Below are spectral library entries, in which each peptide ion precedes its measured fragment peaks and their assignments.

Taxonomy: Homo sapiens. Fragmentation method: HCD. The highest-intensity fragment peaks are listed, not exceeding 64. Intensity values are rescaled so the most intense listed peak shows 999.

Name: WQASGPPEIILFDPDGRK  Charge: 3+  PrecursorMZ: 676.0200
120.082 | 54 [F immonium]; 136.077 | 373; 147.114 | 31 [y1]; 159.093 | 272 [W immonium]; 170.062 | 148;
187.088 | 23; 187.145 | 23; 199.182 | 796; 204.115 | 74; 227.177 | 625;
261.125 | 22; 284.011 | 36; 286.663 | 33 [y5++]; 298.122 | 157 [b2-NH3]; 305.993 | 25;
310.178 | 34; 313.027 | 81; 315.041 | 119; 315.147 | 91 [b2]; 324.158 | 22 [PPE internal];
329.087 | 31; 345.219 | 25; 360.239 | 113 [y3]; 384.720 | 129; 390.242 | 81;
406.709 | 68; 444.222 | 29; 459.264 | 69; 466.254 | 343; 496.994 | 96;
539.007 | 25; 550.334 | 29; 570.331 | 61; 572.320 | 376 [y5]; 594.334 | 25;
612.313 | 22; 622.327 | 87; 652.334 | 29; 665.822 | 22; 671.380 | 87;
678.347 | 24; 687.345 | 91 [y6]; 748.917 | 138 [y13++]; 768.294 | 32; 768.435 | 999 [y14-H2O++];
777.909 | 25; 785.391 | 25; 819.353 | 26; 820.946 | 82 [y15++]; 821.939 | 23;
834.418 | 156 [y7]; 848.423 | 32; 853.383 | 36 [b8]; 856.456 | 143 [y16++]; 905.409 | 25;
911.976 | 102 [y17-NH3++]; 925.506 | 25; 931.500 | 925; 947.500 | 148 [y8]; 966.479 | 61 [b9];
1044.584 | 94; 1060.588 | 102 [y9]; 1061.578 | 58; 1399.776 | 32 [y12]
Posterior probability: 90%

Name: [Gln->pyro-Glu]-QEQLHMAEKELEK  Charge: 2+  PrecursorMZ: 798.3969
110.067 | 36; 110.072 | 421 [H immonium]; 110.079 | 38; 110.360 | 114; 118.738 | 36;
129.104 | 403 [y1-H2O]; 130.088 | 118 [y1-NH3]; 138.956 | 43; 140.388 | 38; 142.785 | 46;
147.114 | 121 [y1]; 161.962 | 36; 175.120 | 78; 195.114 | 109; 197.130 | 52;
215.140 | 75; 239.885 | 52; 240.136 | 270; 241.085 | 79 [b2]; 241.118 | 64;
251.153 | 81 [LH internal]; 258.147 | 366 [y2-H2O]; 269.108 | 72 [HM internal]; 276.157 | 102 [y2]; 284.010 | 73;
312.818 | 56; 330.787 | 54; 369.143 | 999 [b3]; 369.199 | 247; 386.025 | 57;
389.242 | 133 [y3]; 404.428 | 61; 441.415 | 67; 441.469 | 195; 447.606 | 65;
500.275 | 113 [y4-H2O]; 557.779 | 70 [y9++]; 591.294 | 353 [a5]; 617.155 | 66; 619.291 | 953 [b5];
646.385 | 240 [y5]; 750.328 | 394 [b6]; 775.419 | 89 [y6]; 821.370 | 277 [b7]; 831.395 | 86;
846.464 | 253 [y7]; 878.772 | 70; 950.415 | 595 [b8]; 977.511 | 539 [y8]; 1114.567 | 329 [y9];
1189.560 | 211 [b10-H2O]; 1449.682 | 74 [b12]
Posterior probability: 99%

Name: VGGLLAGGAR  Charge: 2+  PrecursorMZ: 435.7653
110.072 | 66; 120.082 | 120; 129.103 | 92 [a2]; 136.077 | 75; 143.119 | 84 [GL-CO internal];
147.114 | 34; 156.049 | 44; 157.098 | 178 [b2]; 157.135 | 26 [LA-CO internal]; 158.093 | 28 [y1-NH3];
169.098 | 15; 171.114 | 54 [GL internal]; 173.076 | 26; 175.120 | 106 [y1]; 185.130 | 35 [LA internal];
186.089 | 16 [AGG internal]; 187.146 | 27; 191.119 | 36; 199.183 | 16 [LL-CO internal]; 200.141 | 51;
210.952 | 66; 212.949 | 14; 213.125 | 15; 214.120 | 394 [b3]; 225.162 | 32;
227.177 | 16 [LL internal]; 228.136 | 162 [GGL internal]; 229.132 | 38 [y2-NH3]; 234.147 | 24; 244.167 | 26;
262.142 | 25; 272.667 | 25 [y6++]; 282.184 | 37; 284.200 | 41 [GLL internal]; 286.153 | 29 [y3-NH3];
299.176 | 46 [LAGG internal]; 299.210 | 359 [a4]; 303.180 | 38 [y3]; 313.225 | 63; 327.205 | 150 [b4];
341.223 | 118 [GGLL internal]; 343.174 | 60 [y4-NH3]; 360.202 | 459 [y4]; 367.274 | 14; 384.266 | 15;
395.269 | 51; 412.256 | 34; 412.305 | 45; 414.213 | 42 [y5-NH3]; 431.240 | 999 [y5];
460.761 | 31; 483.332 | 15; 527.297 | 15 [y6-NH3]; 544.325 | 999 [y6]; 652.332 | 28;
657.409 | 78 [y7]; 668.341 | 36; 674.354 | 34; 708.396 | 23; 714.431 | 347 [y8];
723.374 | 33; 771.453 | 786 [y9]; 830.455 | 26; 831.463 | 32
Posterior probability: 99%

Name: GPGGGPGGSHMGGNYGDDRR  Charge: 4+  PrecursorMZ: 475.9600
110.072 | 142 [H immonium]; 127.087 | 874 [a2]; 129.103 | 160; 136.076 | 78 [Y immonium]; 143.119 | 56;
149.024 | 158; 149.045 | 57; 152.058 | 150; 155.082 | 328 [b2]; 157.084 | 139;
166.114 | 147 [y2++]; 167.055 | 109; 171.113 | 91; 172.072 | 52 [GN internal]; 175.119 | 137 [y1];
199.072 | 57; 212.103 | 108 [b3]; 217.084 | 59; 221.085 | 81; 221.200 | 53;
223.628 | 393 [y3++]; 225.043 | 148; 239.096 | 585; 253.141 | 334; 262.140 | 111;
269.126 | 87 [b4]; 285.924 | 61; 287.166 | 429; 295.104 | 481; 299.063 | 294;
313.029 | 75; 313.112 | 67; 330.720 | 67; 331.222 | 143 [y2]; 341.087 | 60;
369.122 | 727; 375.297 | 67; 416.545 | 83; 426.519 | 241 [y11+++]; 451.227 | 85;
461.703 | 276 [y19++++]; 461.953 | 434 [y19++++ 13C]; 470.228 | 71; 493.544 | 99 [y14+++]; 505.228 | 296 [y9++];
525.898 | 999 [y15+++]; 538.608 | 74; 538.902 | 94; 544.901 | 470 [y16+++]; 545.914 | 105;
547.750 | 106; 563.915 | 91 [y17+++]; 564.243 | 150; 570.746 | 298 [y10++]; 573.326 | 102;
582.921 | 470 [y18+++]; 583.255 | 793 [y18+++ 13C]; 639.282 | 126 [y11++]; 639.781 | 142 [y11++ 13C]; 711.309 | 376 [y13++];
725.432 | 79; 739.809 | 498 [y14++]; 1196.323 | 85; 1666.913 | 86
Posterior probability: 99%

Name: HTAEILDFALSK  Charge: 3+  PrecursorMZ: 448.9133
110.073 | 169 [H immonium]; 120.083 | 325 [F immonium]; 129.104 | 197 [y1-H2O]; 130.088 | 42 [y1-NH3]; 136.078 | 45;
147.115 | 101 [y1]; 149.026 | 44; 149.047 | 39; 167.057 | 93; 168.057 | 29;
169.054 | 37; 175.121 | 34; 177.104 | 41; 183.116 | 34; 185.131 | 36 [AL internal];
191.120 | 41 [FA-CO internal]; 199.110 | 28; 199.182 | 55; 201.126 | 57 [y4-NH3++]; 216.138 | 56 [y2-H2O];
219.115 | 46 [FA internal]; 229.122 | 50 [LD internal]; 234.148 | 339 [y2]; 235.111 | 193 [DF-CO internal]; 239.117 | 304 [b2];
260.200 | 31; 263.107 | 185 [DF internal]; 302.139 | 30 [TAE internal]; 310.155 | 44 [b3]; 334.144 | 251 [DFA internal];
344.019 | 48; 347.234 | 227 [y3]; 359.035 | 41; 360.033 | 231; 361.030 | 552;
362.031 | 999; 363.029 | 266; 411.201 | 39 [a4]; 418.272 | 250 [y4]; 421.186 | 160 [b4-H2O];
432.093 | 196; 439.199 | 757 [b4]; 447.231 | 37 [LDFA internal]; 455.798 | 35; 464.233 | 39 [b8++];
499.309 | 34; 506.280 | 53; 524.293 | 200 [a5]; 534.270 | 217 [b5-H2O]; 535.282 | 32;
552.285 | 724 [b5]; 558.809 | 31; 565.341 | 306 [y5]; 569.853 | 39; 627.401 | 35;
667.044 | 27; 680.369 | 605 [y6]; 762.389 | 34 [b7-H2O]; 780.397 | 145 [b7]; 793.450 | 142 [y7];
836.644 | 33; 881.971 | 29; 1019.801 | 30; 1203.095 | 31
Posterior probability: 99%